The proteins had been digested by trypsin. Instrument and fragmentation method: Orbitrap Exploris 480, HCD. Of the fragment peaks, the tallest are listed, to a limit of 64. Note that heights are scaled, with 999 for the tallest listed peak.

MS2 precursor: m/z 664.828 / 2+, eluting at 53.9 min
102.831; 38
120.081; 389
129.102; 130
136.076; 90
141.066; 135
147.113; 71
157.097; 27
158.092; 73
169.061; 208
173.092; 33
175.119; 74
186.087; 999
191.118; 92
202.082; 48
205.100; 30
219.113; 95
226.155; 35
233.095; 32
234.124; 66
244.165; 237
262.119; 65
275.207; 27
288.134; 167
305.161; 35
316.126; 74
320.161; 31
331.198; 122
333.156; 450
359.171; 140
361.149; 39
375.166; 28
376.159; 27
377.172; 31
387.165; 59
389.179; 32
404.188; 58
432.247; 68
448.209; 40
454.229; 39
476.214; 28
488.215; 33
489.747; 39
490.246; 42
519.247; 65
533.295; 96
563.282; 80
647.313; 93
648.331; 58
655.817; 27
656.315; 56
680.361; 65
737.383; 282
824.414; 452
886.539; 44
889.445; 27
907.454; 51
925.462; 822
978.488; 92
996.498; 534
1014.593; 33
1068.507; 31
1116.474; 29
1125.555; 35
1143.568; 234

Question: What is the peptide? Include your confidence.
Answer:
  ANFATSGFTTSPK | 0.99

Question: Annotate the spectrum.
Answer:
120.081 → imm(F)
129.102 → y1-H2O
147.113 → y1
158.092 → a2
169.061 → b2-NH3
173.092 → internal AT
186.087 → b2
191.118 → internal FA-CO
219.113 → internal FA
226.155 → y2-H2O
234.124 → internal NF-CO
244.165 → y2
262.119 → internal NF
305.161 → a3
316.126 → b3-NH3
320.161 → internal FAT
331.198 → y3
333.156 → b3
387.165 → b4-NH3
432.247 → y4
454.229 → y9-H2O²⁺
488.215 → b5-NH3
489.747 → y10-H2O²⁺
490.246 → y10-H2O²⁺+i
533.295 → y5
563.282 → y11-H2O²⁺
655.817 → p-H2O²⁺
656.315 → p-NH3²⁺
680.361 → y6
737.383 → y7
824.414 → y8
907.454 → y9-H2O
925.462 → y9
978.488 → y10-H2O
996.498 → y10
1125.555 → y11-H2O
1143.568 → y11